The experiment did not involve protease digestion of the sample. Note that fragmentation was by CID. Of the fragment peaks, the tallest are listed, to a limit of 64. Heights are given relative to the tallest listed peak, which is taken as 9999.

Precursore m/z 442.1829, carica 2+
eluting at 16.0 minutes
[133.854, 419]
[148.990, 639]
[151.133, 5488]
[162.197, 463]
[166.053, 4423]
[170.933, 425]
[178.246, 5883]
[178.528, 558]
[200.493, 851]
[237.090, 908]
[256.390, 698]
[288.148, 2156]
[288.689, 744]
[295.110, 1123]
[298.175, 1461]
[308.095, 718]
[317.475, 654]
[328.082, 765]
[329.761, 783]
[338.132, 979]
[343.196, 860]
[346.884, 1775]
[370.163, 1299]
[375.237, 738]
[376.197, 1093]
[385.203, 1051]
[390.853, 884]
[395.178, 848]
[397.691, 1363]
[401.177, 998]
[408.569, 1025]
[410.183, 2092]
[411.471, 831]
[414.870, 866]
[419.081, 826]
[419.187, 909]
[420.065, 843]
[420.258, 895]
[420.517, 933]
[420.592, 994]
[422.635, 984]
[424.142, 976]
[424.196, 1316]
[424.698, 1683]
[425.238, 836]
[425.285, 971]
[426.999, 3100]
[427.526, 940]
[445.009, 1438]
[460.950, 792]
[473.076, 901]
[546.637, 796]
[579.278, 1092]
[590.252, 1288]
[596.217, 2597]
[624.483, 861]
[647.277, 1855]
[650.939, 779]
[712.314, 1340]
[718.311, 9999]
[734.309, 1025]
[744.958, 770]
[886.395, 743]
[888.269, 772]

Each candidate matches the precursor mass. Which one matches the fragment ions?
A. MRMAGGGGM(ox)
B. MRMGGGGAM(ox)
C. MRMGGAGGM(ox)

B - MRMGGGGAM(ox). Count of matched b and y ions: 5 for A, 8 for B and 5 for C.

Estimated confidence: very strong, 99%
Labelled peaks: 166.053 is y1; 237.090 is y2; 596.217 is y7; 288.148 is b2; 419.187 is b3; 590.252 is b6; 647.277 is b7; 718.311 is b8; 401.177 is b3-H2O; 410.183 is precursor-CH4SO++